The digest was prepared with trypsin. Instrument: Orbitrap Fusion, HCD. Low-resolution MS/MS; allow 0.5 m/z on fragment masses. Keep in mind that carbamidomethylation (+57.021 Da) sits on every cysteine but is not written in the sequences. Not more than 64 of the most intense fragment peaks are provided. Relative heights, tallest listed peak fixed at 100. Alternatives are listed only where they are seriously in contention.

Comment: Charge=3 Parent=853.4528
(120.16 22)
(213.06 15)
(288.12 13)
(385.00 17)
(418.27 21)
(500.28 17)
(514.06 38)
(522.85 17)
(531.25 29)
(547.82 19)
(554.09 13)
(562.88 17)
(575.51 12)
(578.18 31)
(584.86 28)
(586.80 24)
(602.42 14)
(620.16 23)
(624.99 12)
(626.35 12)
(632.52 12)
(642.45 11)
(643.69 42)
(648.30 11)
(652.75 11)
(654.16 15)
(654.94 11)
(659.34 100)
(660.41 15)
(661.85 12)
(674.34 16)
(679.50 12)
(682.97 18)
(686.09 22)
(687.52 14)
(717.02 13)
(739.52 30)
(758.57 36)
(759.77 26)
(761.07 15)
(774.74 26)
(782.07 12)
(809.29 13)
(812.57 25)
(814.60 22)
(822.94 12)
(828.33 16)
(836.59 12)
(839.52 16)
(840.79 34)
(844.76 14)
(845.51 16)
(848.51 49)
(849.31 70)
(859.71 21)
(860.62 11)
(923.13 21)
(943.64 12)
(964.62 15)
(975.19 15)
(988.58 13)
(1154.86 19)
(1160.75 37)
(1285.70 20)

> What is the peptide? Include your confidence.
SPLTNIIGFTQLLGDETVGALNER (secure, 99%)

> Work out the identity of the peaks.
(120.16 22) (Imm-F)
(213.06 15) (?)
(288.12 13) (?)
(385.00 17) (?)
(418.27 21) (y3)
(500.28 17) (?)
(514.06 38) (?)
(522.85 17) (?)
(531.25 29) (y4)
(547.82 19) (?)
(554.09 13) (?)
(562.88 17) (?)
(575.51 12) (?)
(578.18 31) (?)
(584.86 28) (?)
(586.80 24) (?)
(602.42 14) (y5)
(620.16 23) (?)
(624.99 12) (?)
(626.35 12) (b6)
(632.52 12) (?)
(642.45 11) (y6-17)
(643.69 42) (b12(2+))
(648.30 11) (?)
(652.75 11) (?)
(654.16 15) (?)
(654.94 11) (?)
(659.34 100) (y6)
(660.41 15) (y6 M+1)
(661.85 12) (?)
(674.34 16) (?)
(679.50 12) (?)
(682.97 18) (?)
(686.09 22) (?)
(687.52 14) (?)
(717.02 13) (?)
(739.52 30) (b7)
(758.57 36) (y7)
(759.77 26) (?)
(761.07 15) (?)
(774.74 26) (?)
(782.07 12) (?)
(809.29 13) (?)
(812.57 25) (?)
(814.60 22) (?)
(822.94 12) (?)
(828.33 16) (?)
(836.59 12) (?)
(839.52 16) (?)
(840.79 34) (?)
(844.76 14) (?)
(845.51 16) (?)
(848.51 49) (?)
(849.31 70) (?)
(859.71 21) (y8)
(860.62 11) (y8 M+1)
(923.13 21) (?)
(943.64 12) (b9)
(964.62 15) (?)
(975.19 15) (?)
(988.58 13) (y9)
(1154.86 19) (?)
(1160.75 37) (y11)
(1285.70 20) (b12)

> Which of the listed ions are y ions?
y3, y4, y5, y6, y7, y8, y9 and y11.